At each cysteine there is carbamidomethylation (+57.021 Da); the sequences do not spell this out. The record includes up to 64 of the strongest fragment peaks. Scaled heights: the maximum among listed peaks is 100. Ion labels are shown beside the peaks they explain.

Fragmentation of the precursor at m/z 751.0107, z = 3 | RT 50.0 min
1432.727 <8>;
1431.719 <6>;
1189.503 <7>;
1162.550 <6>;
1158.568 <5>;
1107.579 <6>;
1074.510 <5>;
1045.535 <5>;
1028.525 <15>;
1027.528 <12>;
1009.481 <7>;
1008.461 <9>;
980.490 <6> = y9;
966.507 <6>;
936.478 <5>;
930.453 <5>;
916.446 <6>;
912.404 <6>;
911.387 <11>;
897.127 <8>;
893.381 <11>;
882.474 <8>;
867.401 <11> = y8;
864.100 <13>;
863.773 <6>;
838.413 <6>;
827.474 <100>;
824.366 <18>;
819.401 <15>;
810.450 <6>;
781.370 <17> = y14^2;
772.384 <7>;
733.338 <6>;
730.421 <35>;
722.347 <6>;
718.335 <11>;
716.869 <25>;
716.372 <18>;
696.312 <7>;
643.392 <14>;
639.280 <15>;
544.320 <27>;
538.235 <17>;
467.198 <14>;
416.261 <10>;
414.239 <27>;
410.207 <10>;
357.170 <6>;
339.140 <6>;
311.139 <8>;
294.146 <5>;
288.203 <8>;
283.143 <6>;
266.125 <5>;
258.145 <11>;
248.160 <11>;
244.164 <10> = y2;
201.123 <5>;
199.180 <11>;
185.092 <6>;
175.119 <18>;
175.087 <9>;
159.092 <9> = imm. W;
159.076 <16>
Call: SSSEWIYESTTLSGNHNNPK, low, 60%
Precursor neutral mass: 2250.010 Da

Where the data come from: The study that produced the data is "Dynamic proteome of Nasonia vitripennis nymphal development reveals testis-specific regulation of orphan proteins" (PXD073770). The biological material was derived from Nasonia vitripennis. The protein sample was treated with trypsin for digestion. These spectra were measured on Q Exactive HF.